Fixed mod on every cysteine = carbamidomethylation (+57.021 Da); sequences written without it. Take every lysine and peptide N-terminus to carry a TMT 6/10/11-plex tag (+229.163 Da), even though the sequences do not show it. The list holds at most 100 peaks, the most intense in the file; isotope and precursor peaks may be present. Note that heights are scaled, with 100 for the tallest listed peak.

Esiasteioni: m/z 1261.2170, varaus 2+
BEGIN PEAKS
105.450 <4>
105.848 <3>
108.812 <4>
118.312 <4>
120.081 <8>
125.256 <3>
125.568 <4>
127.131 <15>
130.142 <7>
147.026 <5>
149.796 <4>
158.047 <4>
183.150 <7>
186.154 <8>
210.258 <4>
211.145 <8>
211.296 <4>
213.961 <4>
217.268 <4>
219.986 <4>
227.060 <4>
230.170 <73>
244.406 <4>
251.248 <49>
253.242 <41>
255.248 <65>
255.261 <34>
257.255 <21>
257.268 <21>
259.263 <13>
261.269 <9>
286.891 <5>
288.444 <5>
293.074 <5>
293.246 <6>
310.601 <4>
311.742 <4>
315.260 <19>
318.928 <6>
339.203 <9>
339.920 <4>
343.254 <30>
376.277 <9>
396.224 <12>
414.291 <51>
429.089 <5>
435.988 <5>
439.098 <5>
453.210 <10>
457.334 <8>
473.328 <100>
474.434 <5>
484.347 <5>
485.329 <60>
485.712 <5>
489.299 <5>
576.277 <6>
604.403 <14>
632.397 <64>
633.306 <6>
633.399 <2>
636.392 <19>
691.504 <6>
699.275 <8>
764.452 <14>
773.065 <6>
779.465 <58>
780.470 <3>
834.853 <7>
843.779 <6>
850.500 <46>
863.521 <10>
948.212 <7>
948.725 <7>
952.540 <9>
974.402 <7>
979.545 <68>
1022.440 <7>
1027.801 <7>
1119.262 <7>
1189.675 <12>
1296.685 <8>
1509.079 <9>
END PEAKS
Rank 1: IAAFFAEPIQGVGGAVQYPK
Estimated probability: 0.99
Alternative assignments: none found
Modified residues: only the fixed ones | Formula: C114[13C]8H187N25[15N]2O30 | Bonds covered: 13 of 19 | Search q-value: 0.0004 | Precursor neutral mass: 2520.419 Da | Order not fixed by the main ion series: P8-I9, Q10-A15
Fragment ions: imm. F (120.081), reporter ion (127.131), reporter ion (130.142), int. PI-CO (183.150), int. PI (211.145), tag ion (230.170), a1 (315.260), int. PIQ (339.203), b1 (343.254), y1 (376.277), int. PIQG (396.224), b2 (414.291), a3 (457.334), y2 (473.328), b3 (485.329), a4 (604.403), b4 (632.397), b4 13C (633.399), y3 (636.392), y4 (764.452), b5 (779.465), b5 13C (780.470), b6 (850.500), y5 (863.521), b7 (979.545), b9 (1189.675)

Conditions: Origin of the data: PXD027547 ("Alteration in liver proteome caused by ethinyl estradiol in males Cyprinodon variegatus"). Source species: Cyprinodon variegatus. Conditions of this sample: run type: fraction series; material: liver; sex: male; TMT mix: 5 ethinyl estradiol 100 ng/L pools and 5 solvent control (DMSO) pools; time: 7 days exposure. Digestion enzyme: trypsin. Instrument of acquisition: LTQ Orbitrap Elite.